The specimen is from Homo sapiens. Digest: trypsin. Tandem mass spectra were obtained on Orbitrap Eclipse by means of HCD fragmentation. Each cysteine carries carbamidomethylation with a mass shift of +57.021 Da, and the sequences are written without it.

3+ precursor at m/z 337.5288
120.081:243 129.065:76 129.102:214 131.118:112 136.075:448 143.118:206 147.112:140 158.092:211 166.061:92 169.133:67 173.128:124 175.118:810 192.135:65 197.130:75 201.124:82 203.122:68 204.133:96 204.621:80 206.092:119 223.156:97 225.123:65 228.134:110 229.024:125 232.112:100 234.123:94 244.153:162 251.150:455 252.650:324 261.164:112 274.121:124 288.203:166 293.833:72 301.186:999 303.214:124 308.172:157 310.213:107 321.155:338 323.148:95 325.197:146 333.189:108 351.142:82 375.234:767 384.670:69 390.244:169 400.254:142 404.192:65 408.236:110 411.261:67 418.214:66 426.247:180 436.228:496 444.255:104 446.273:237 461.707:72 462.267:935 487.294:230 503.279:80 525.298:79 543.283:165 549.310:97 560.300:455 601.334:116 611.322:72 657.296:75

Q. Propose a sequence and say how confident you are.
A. LHGQLSSLR (0.99)

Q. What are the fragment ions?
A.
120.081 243 ?
129.065 76 ?
129.102 214 ?
131.118 112 ?
136.075 448 ?
143.118 206 ?
147.112 140 ?
158.092 211 y1-NH3
166.061 92 ?
169.133 67 ?
173.128 124 ?
175.118 810 y1
192.135 65 ?
197.130 75 ?
201.124 82 ?
203.122 68 ?
204.133 96 ?
204.621 80 ?
206.092 119 ?
223.156 97 a2
225.123 65 ?
228.134 110 ?
229.024 125 ?
232.112 100 ?
234.123 94 ?
244.153 162 ?
251.150 455 b2
252.650 324 ?
261.164 112 ?
274.121 124 ?
288.203 166 y2
293.833 72 ?
301.186 999 ?
303.214 124 ?
308.172 157 b3
310.213 107 ?
321.155 338 ?
323.148 95 HGQ internal
325.197 146 ?
333.189 108 ?
351.142 82 ?
375.234 767 y3
384.670 69 ?
390.244 169 ?
400.254 142 ?
404.192 65 ?
408.236 110 a4
411.261 67 ?
418.214 66 b4-H2O
426.247 180 ?
436.228 496 b4
444.255 104 y4-H2O
446.273 237 ?
461.707 72 ?
462.267 935 y4
487.294 230 ?
503.279 80 ?
525.298 79 ?
543.283 165 ?
549.310 97 b5
560.300 455 ?
601.334 116 ?
611.322 72 ?
657.296 75 ?

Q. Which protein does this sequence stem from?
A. Arf-GAP with GTPase, ANK repeat and PH domain-containing protein 2 (AGAP2, Q99490), residues 493 to 501.